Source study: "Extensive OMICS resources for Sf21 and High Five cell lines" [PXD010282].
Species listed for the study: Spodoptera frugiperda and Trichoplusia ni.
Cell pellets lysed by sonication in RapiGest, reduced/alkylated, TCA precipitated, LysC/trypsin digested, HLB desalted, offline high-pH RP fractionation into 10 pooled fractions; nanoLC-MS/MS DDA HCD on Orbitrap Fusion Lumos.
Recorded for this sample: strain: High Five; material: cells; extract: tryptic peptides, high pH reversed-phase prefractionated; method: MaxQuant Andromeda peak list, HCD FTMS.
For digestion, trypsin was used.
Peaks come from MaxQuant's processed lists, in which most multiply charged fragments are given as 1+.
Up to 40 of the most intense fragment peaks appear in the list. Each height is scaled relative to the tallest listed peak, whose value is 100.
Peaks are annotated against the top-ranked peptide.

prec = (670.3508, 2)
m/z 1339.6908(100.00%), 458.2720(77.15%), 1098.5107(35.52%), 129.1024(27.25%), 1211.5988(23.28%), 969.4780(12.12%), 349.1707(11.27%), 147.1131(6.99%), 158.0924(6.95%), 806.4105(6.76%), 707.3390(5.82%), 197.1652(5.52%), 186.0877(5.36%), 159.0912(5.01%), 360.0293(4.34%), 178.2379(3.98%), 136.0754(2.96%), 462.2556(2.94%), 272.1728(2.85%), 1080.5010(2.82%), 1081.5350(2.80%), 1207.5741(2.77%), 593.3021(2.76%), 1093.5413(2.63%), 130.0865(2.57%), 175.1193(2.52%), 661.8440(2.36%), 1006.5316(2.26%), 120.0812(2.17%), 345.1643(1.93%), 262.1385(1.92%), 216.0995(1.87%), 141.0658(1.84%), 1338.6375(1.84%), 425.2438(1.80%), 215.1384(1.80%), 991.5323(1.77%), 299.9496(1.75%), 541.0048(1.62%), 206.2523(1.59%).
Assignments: y1 = 147.1131, y2 = 262.1385, y3 = 349.1707, y4 = 462.2556, y5 = 593.3021, y6 = 707.3390, y7 = 806.4105, y8 = 969.4780, y9 = 1098.5107, y10 = 1211.5988, b8 = 991.5323, y1-18 = 129.1024, y1-17 = 130.0865, y6-18^2+ = 345.1643, y9-18 = 1080.5010, parent-17^2+ = 661.8440, parent = 1339.6908, Y immonium = 136.0754
Rank 1: KLEYVNMLSDK
Probability correct: 99%
Modifications: none
Formula: C59H98N14O19S
Calculated mass: 1338.6853 Da
Matched intensity: 64%
Cleavages seen: 10 of 10
Source protein: Esterase FE4-like (LOC113498983, A0A7E5W3A0)
Location: 379-389
Taxon: Trichoplusia ni
Precursor neutral mass: 1338.687 Da